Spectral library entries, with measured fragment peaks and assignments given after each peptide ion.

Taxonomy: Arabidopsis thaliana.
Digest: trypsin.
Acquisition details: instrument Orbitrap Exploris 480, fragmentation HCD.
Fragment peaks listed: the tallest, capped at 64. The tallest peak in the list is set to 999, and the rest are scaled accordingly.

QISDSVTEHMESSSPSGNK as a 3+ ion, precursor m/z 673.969
picco 129.066 int. 408
picco 129.102 int. 482 (y1-18)
picco 130.087 int. 100 (y1-17)
picco 147.113 int. 177 (y1)
picco 157.061 int. 109 (internal SS-18)
picco 169.134 int. 99
picco 175.072 int. 103 (internal SS)
picco 196.145 int. 540
picco 197.129 int. 994
picco 203.067 int. 238 (internal SD)
picco 214.155 int. 999 (a2)
picco 224.140 int. 176 (b2-18)
picco 225.124 int. 155 (b2-17)
picco 226.119 int. 117
picco 227.287 int. 248
picco 227.303 int. 350
picco 242.151 int. 193 (b2)
picco 244.129 int. 93 (y2-17)
picco 261.156 int. 120 (y2)
picco 269.107 int. 92 (internal HM)
picco 272.088 int. 136 (internal SDS-18)
picco 283.141 int. 92
picco 290.099 int. 276 (internal SDS)
picco 311.173 int. 115 (b3-18)
picco 312.156 int. 180 (b3-17)
picco 318.177 int. 112 (y3)
picco 356.157 int. 91 (internal PSGN)
picco 368.158 int. 134 (internal TEH)
picco 426.200 int. 129 (b4-18)
picco 490.227 int. 321 (b9-18^2+)
picco 502.263 int. 767 (y5)
picco 514.216 int. 124 (b5-17)
picco 554.256 int. 148
picco 555.749 int. 87 (b10-18^2+)
picco 580.755 int. 394 (y11^2+)
picco 589.295 int. 164 (y6)
picco 620.268 int. 148 (b11-18^2+)
picco 645.278 int. 106 (y12^2+)
picco 656.250 int. 112
picco 661.964 int. 97
picco 667.967 int. 478 (p-18^3+)
picco 676.326 int. 181 (y7)
picco 695.800 int. 345 (y13^2+)
picco 732.810 int. 88
picco 745.339 int. 155 (y14^2+)
picco 763.361 int. 391 (y8)
picco 788.849 int. 361 (y15^2+)
picco 814.336 int. 93
picco 837.854 int. 91 (y16-17^2+)
picco 842.394 int. 266 (b8-18)
picco 846.362 int. 245 (y16^2+)
picco 874.394 int. 89 (y9-18)
picco 880.876 int. 135 (y17-18^2+)
picco 887.361 int. 90
picco 889.880 int. 797 (y17^2+)
picco 892.402 int. 521 (y9)
picco 1016.402 int. 131
picco 1023.445 int. 645 (y10)
picco 1160.505 int. 256 (y11)
picco 1172.468 int. 89
picco 1259.488 int. 88
picco 1289.549 int. 136 (y12)
picco 1390.589 int. 96 (y13)
picco 1391.602 int. 101 (y13 isotope)
Confidence in the match: confident, 99%

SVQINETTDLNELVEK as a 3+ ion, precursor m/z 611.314
picco 120.081 int. 298
picco 121.669 int. 63
picco 124.880 int. 67
picco 129.103 int. 260 (y1-18)
picco 130.087 int. 173 (y1-17)
picco 132.357 int. 77
picco 133.767 int. 65
picco 136.061 int. 61
picco 147.113 int. 167 (y1)
picco 155.920 int. 82
picco 155.928 int. 68
picco 159.113 int. 999 (a2)
picco 185.094 int. 90
picco 187.108 int. 511 (b2)
picco 201.124 int. 193 (internal DL-28)
picco 214.156 int. 135
picco 227.288 int. 344
picco 227.304 int. 407
picco 229.119 int. 71 (internal DL)
picco 244.094 int. 278 (internal NE)
picco 257.526 int. 74
picco 258.146 int. 166 (y2-18)
picco 276.156 int. 193 (y2)
picco 290.148 int. 69
picco 315.168 int. 481 (b3)
picco 339.167 int. 84 (internal INE-18)
picco 357.179 int. 178 (internal INE)
picco 375.224 int. 194 (y3)
picco 488.310 int. 142 (y4)
picco 505.723 int. 84
picco 603.997 int. 94
picco 617.352 int. 125 (y5)
picco 625.205 int. 106
picco 671.338 int. 162 (b6)
picco 718.319 int. 89
picco 731.395 int. 459 (y6)
picco 844.485 int. 138 (y7)
picco 845.871 int. 96
picco 959.509 int. 242 (y8)
picco 1025.971 int. 79
picco 1060.558 int. 304 (y9)
picco 1149.641 int. 76
picco 1239.230 int. 72
picco 1471.909 int. 76
picco 1727.556 int. 85
picco 1874.817 int. 80
Confidence in the match: confident, 99%

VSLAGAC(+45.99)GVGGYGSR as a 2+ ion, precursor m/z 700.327
picco 129.066 int. 18 (internal AG)
picco 129.103 int. 36
picco 136.076 int. 23 (Y immonium)
picco 155.082 int. 17
picco 157.134 int. 40 (internal LA-28)
picco 159.113 int. 75 (a2)
picco 169.098 int. 46 (b2-18)
picco 171.113 int. 19
picco 173.129 int. 88 (internal SL-28)
picco 175.119 int. 51 (y1)
picco 185.129 int. 53 (internal LA)
picco 187.108 int. 158 (b2)
picco 195.113 int. 17
picco 200.103 int. 45 (internal AGA)
picco 201.124 int. 79 (internal SL)
picco 213.123 int. 15
picco 227.296 int. 44
picco 237.160 int. 16
picco 242.150 int. 49 (internal LAG)
picco 254.150 int. 21 (internal SLA-18)
picco 255.170 int. 16
picco 262.151 int. 15 (y2)
picco 268.166 int. 20
picco 269.125 int. 19
picco 272.161 int. 57 (internal SLA)
picco 282.182 int. 378 (b3-18)
picco 297.157 int. 22
picco 300.192 int. 95 (b3)
picco 302.146 int. 16 (y3-17)
picco 308.197 int. 17
picco 311.172 int. 80
picco 313.187 int. 21 (internal LAGA)
picco 319.173 int. 36 (y3)
picco 326.207 int. 20
picco 329.183 int. 31 (internal SLAG)
picco 343.234 int. 29 (a4)
picco 371.229 int. 30 (b4)
picco 372.226 int. 25
picco 382.210 int. 93
picco 400.220 int. 37
picco 400.256 int. 22
picco 406.157 int. 15
picco 410.239 int. 17 (b5-18)
picco 454.303 int. 14
picco 471.292 int. 15
picco 477.195 int. 21
picco 481.277 int. 16 (b6-18)
picco 482.238 int. 22 (y4)
picco 539.259 int. 65 (y5)
picco 579.253 int. 28 (y6-17)
picco 596.280 int. 407 (y6)
picco 695.348 int. 99 (y7)
picco 752.370 int. 375 (y8)
picco 884.343 int. 16 (y9-17)
picco 901.367 int. 617 (y9)
picco 949.456 int. 14
picco 972.405 int. 228 (y10)
picco 1011.410 int. 18 (y11-18)
picco 1012.403 int. 21 (y11-17)
picco 1029.426 int. 999 (y11)
picco 1082.454 int. 15 (y12-18)
picco 1100.464 int. 654 (y12)
picco 1213.549 int. 96 (y13)
picco 1300.581 int. 80 (y14)
Confidence in the match: confident, 99%

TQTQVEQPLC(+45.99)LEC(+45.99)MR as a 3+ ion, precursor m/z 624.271
picco 120.081 int. 232
picco 129.066 int. 50
picco 129.103 int. 76
picco 140.448 int. 54
picco 157.134 int. 63
picco 175.119 int. 97 (y1)
picco 183.150 int. 233 (internal PL-28)
picco 195.077 int. 64
picco 201.124 int. 64
picco 211.144 int. 79 (internal PL)
picco 227.293 int. 499
picco 230.114 int. 415 (b2)
picco 235.094 int. 76
picco 240.099 int. 76 (internal EQ-18)
picco 258.110 int. 93 (internal EQ)
picco 306.160 int. 66 (y2)
picco 329.183 int. 134 (internal TQV)
picco 331.164 int. 66 (b3)
picco 341.299 int. 57
picco 392.132 int. 54 (internal C(+45.99)LE)
picco 406.511 int. 63
picco 411.922 int. 64
picco 431.687 int. 57
picco 437.135 int. 62
picco 441.212 int. 90 (b4-18)
picco 455.158 int. 187 (y3)
picco 459.221 int. 109 (b4)
picco 528.713 int. 105 (y8^2+)
picco 530.296 int. 61 (a5)
picco 541.259 int. 58 (b5-17)
picco 558.290 int. 210 (b5)
picco 584.198 int. 153 (y4)
picco 687.333 int. 87 (b6)
picco 697.286 int. 207 (y5)
picco 773.419 int. 92
picco 798.367 int. 62 (b7-17)
picco 815.391 int. 108 (b7)
picco 846.282 int. 999 (y6)
picco 874.050 int. 65
picco 959.370 int. 229 (y7)
picco 1056.419 int. 549 (y8)
Confidence in the match: confident, 99%